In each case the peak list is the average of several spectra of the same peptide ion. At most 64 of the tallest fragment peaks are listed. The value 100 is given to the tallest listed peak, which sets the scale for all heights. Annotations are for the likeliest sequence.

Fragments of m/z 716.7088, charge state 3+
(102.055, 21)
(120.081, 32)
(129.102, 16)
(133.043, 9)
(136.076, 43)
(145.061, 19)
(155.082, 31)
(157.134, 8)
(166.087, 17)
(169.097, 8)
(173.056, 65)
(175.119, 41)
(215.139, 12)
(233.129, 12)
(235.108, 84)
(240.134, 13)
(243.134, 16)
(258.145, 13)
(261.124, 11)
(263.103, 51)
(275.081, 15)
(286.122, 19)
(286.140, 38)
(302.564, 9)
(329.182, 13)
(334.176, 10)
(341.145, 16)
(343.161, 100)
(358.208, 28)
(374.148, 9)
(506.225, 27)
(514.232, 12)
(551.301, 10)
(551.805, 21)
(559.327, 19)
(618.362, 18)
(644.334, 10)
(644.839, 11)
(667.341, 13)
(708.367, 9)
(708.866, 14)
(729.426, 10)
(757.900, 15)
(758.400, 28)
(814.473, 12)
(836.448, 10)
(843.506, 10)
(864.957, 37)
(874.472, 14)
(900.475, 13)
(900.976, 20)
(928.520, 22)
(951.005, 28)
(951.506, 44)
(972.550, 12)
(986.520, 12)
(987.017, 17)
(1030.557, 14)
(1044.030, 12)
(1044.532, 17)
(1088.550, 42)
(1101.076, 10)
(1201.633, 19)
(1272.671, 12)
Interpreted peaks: [(175.12, "y1+"), (618.36, "y6+"), (358.21, "y7++"), (814.47, "y8+"), (928.52, "y9+"), (1088.55, "y10+"), (1201.63, "y11+"), (1272.67, "y12+"), (173.06, "b1+"), (286.14, "b2+"), (343.16, "b3+"), (506.23, "b4+"), (145.06, "a1+"), (258.15, "a2+"), (329.18, "int. GSLA"), (334.18, "int. LGY"), (374.15, "int. C[+57.0215]NV"), (102.06, "imm. E"), (133.04, "imm. C(cam)"), (136.08, "imm. Y")]
Peptide candidates:
1. [+43.0058]-ELGYLGSLAIC[+57.0215]NVPGSSLVR [0.99]
PTMs: carbamylation on the N-terminus and carbamidomethylation on C11; Theoretical neutral mass: 2147.1045 Da; Share of listed intensity explained: 41%; Bond coverage: 12 of 19; Organism: Escherichia coli; Stretches of unproven order: L5-L8, G15-V19

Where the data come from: This one is from Escherichia coli. Tandem mass spectra were obtained by HCD.